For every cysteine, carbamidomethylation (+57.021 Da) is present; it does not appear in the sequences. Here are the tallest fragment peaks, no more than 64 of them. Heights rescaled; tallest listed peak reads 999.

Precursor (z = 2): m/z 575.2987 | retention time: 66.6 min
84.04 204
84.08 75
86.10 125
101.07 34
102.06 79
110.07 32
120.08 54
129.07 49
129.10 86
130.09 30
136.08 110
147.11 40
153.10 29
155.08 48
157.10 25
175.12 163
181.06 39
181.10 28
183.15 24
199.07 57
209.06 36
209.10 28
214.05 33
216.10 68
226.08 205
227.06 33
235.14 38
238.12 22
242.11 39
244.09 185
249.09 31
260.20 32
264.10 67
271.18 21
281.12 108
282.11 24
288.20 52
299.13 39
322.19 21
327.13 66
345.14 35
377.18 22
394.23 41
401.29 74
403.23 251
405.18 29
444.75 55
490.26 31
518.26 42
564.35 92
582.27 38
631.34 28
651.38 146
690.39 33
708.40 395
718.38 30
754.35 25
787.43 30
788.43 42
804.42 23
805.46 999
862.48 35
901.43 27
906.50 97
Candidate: ENTPGSYLIR
Confidence: confident
Share of listed intensity explained: 74%
Bonds covered: 8 of 9
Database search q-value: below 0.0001
From protein: Tyrosine-protein kinase (MEDL_6393, A0A8S3Q462)
Protein positions: 153-162
Organism: Mytilus edulis
Measured neutral mass: 1148.583 Da
Order taken from the database: E1-N2
Fragment annotation:
84.04 204 Imm-E-H2O
84.08 75 unassigned
86.10 125 Imm-L/I
101.07 34 unassigned
102.06 79 a1+
110.07 32 unassigned
120.08 54 unassigned
129.07 49 unassigned
129.10 86 unassigned
130.09 30 unassigned
136.08 110 Imm-Y
147.11 40 unassigned
153.10 29 unassigned
155.08 48 internal PG
157.10 25 unassigned
175.12 163 y1+
181.06 39 unassigned
181.10 28 unassigned
183.15 24 unassigned
199.07 57 unassigned
209.06 36 unassigned
209.10 28 unassigned
214.05 33 unassigned
216.10 68 a2+
226.08 205 b2-H2O+
227.06 33 b2-NH3+
235.14 38 unassigned
238.12 22 unassigned
242.11 39 internal PGS
244.09 185 b2+
249.09 31 unassigned
260.20 32 unassigned
264.10 67 unassigned
271.18 21 y2-NH3+
281.12 108 unassigned
282.11 24 unassigned
288.20 52 y2+
299.13 39 unassigned
322.19 21 unassigned
327.13 66 b3-H2O+
345.14 35 b3+
377.18 22 unassigned
394.23 41 y7-H2O++
401.29 74 y3+
403.23 251 y7++
405.18 29 internal PGSY
444.75 55 y8-H2O++
490.26 31 unassigned
518.26 42 internal PGSYL
564.35 92 y4+
582.27 38 unassigned
631.34 28 internal PGSYLI
651.38 146 y5+
690.39 33 y6-H2O+
708.40 395 y6+
718.38 30 unassigned
754.35 25 unassigned
787.43 30 unassigned
788.43 42 y7-NH3+
804.42 23 unassigned
805.46 999 y7+
862.48 35 unassigned
901.43 27 unassigned
906.50 97 y8+

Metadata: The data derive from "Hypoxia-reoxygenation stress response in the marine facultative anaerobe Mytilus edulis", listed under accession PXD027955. Origin (species): Mytilus edulis. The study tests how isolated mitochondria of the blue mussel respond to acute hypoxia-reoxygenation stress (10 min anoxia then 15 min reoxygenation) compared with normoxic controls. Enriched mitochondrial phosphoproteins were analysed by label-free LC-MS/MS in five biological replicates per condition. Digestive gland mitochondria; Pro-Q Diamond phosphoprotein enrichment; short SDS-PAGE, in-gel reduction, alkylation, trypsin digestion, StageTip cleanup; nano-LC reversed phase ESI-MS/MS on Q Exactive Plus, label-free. Sample details: material: digestive gland mitochondria; extract: phosphoprotein enrichment; treatment: hypoxia-reoxygenation (10 min anoxia, 15 min reoxygenation). For digestion, trypsin was used.